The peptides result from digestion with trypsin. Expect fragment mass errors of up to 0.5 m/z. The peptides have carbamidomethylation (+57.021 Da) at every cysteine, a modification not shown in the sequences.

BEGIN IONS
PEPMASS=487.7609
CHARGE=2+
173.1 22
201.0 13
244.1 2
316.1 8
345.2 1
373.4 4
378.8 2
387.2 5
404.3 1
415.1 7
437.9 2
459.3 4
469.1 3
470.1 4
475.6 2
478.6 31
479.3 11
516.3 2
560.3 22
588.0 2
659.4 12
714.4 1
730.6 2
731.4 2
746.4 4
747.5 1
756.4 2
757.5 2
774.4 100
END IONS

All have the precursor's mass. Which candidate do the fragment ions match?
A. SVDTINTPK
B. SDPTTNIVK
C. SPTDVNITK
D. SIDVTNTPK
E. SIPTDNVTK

It's D: SIDVTNTPK.

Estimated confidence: 0.99
Labelled peaks:
  173.1 a2
  201.0 b2
  244.1 y2
  316.1 b3
  345.2 y3
  387.2 a4
  415.1 b4
  459.3 y4
  478.6 p-H2O 2+
  516.3 b5
  560.3 y5
  659.4 y6
  714.4 b7-NH3
  756.4 y7-H2O
  774.4 y7